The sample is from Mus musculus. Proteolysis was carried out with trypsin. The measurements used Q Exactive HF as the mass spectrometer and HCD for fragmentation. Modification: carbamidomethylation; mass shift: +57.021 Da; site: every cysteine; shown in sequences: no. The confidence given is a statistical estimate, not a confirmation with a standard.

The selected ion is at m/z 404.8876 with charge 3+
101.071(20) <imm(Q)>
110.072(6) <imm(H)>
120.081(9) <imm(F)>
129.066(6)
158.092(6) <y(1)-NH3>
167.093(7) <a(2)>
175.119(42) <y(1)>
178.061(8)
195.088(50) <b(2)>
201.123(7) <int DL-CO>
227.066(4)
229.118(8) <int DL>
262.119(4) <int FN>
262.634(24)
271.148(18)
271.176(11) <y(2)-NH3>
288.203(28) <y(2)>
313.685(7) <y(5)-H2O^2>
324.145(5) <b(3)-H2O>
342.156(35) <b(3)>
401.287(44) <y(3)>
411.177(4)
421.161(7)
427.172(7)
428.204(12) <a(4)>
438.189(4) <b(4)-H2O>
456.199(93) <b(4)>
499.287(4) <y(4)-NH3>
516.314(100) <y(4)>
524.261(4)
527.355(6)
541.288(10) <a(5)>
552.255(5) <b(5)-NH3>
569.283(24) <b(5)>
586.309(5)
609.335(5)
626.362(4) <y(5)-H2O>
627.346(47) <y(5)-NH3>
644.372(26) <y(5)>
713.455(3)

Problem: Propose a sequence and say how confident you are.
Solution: GHFNIQDLLR
Chance of being right: 99%

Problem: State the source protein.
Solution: WD repeat- and FYVE domain-containing protein 4 (Wdfy4, E9Q2M9), residues 1533 to 1542.

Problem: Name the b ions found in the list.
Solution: b2, b3, b4 and b5.

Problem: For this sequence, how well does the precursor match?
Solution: Using the theoretical m/z of 404.8876, one obtains an error of -0.1 ppm.